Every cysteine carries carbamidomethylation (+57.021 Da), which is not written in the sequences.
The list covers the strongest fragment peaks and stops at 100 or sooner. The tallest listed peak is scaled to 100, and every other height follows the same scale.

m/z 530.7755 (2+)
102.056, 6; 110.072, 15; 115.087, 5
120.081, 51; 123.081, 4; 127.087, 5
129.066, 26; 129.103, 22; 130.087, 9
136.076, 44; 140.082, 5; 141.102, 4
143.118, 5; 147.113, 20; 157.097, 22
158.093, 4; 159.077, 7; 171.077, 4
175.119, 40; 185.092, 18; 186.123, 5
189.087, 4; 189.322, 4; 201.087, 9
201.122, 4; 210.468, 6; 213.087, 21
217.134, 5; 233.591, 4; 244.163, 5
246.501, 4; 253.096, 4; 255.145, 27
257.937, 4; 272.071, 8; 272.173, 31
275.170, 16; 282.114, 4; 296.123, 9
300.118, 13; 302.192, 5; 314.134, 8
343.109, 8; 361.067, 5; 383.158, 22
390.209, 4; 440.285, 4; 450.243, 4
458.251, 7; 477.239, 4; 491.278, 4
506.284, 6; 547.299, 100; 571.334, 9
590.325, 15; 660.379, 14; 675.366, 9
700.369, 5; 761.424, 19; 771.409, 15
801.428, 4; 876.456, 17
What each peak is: 120.081 immonium F, 129.066 int AG, 157.097 a2, 158.093 y1-NH3, 175.119 y1, 185.092 b2, 213.087 int PD, 296.123 int PDT-H2O, 300.118 b3, 314.134 int PDT, 383.158 b4-H2O, 450.243 y4, 547.299 y5, 660.379 y6, 761.424 y7, 876.456 y8
Interpretation: SPDTLPFAGR
Posterior probability: 99%
Also possible: -
Molecular formula: C47H73N13O15
Calculated monoisotopic mass: 1059.5349 Da
Intensity explained: 49%
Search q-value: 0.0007
From protein: Succinate-semialdehyde dehydrogenase, mitochondrial (PTTT1_LOCUS54168, A0A8J9SK76)
Residues: 517-526
Species: Phaeodactylum tricornutum
Order not shown by the fragments: S1-P2, F7-G9

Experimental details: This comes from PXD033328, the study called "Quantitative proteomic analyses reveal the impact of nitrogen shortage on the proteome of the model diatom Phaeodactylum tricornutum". Sample organism: Phaeodactylum tricornutum. Sample details: strain: Pt1 CCMP2561; material: cells; time: 7 days. Proteolysis was carried out with trypsin. Mass spectrometer: Q Exactive HF. Fragmentation method: HCD.